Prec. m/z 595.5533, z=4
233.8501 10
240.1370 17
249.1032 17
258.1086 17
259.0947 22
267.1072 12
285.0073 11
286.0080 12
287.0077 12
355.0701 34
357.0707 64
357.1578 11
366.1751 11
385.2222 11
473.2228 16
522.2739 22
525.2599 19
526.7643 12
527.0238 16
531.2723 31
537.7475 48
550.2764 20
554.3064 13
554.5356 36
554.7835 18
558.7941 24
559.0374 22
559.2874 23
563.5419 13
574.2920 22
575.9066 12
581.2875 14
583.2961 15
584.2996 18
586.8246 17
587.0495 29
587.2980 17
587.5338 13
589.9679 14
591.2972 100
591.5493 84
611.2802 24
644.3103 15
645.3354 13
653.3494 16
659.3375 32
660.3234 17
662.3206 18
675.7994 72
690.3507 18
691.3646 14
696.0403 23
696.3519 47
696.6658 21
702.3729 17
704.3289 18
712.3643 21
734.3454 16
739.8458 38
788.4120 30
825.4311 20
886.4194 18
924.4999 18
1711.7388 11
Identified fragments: 660.3234 = y5, 788.4120 = y6, 653.3494 = y10^2, 473.2228 = b8^2, 537.7475 = b9^2, 611.2802 = b10^2, 675.7994 = b11^2, 739.8458 = b12^2, 531.2723 = b13^3, 659.3375 = b16^3, 258.1086 = y2-18, 259.0947 = y2-17, 583.2961 = b5-17, 591.2972 = p-17^4, 385.2222 = int. QKQ, 591.5493 = p-17^4+i
Suggested sequence: RRGETESEEFEKLKQKQQE
Conf.: 90%
Elemental formula: C99H163N31O37
Calculated monoisotopic mass: 2378.1826 Da
Share of listed intensity explained: 39%
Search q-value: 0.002
From protein: Caldesmon (CALD1, Q05682)
Location: 542-560
Observed mass: 2378.184 Da
Order not shown by the fragments: R1-E8, Q15-K16, Q17-E19

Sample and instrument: In terms of species, the sample is from Homo sapiens. Sample details: material: blood serum; clinical group: healthy; extract: endogenous peptides (below 10 kDa ultrafiltrate, C18 desalted). The workflow contained no protease digestion step. MS/MS acquired on Q Exactive HF.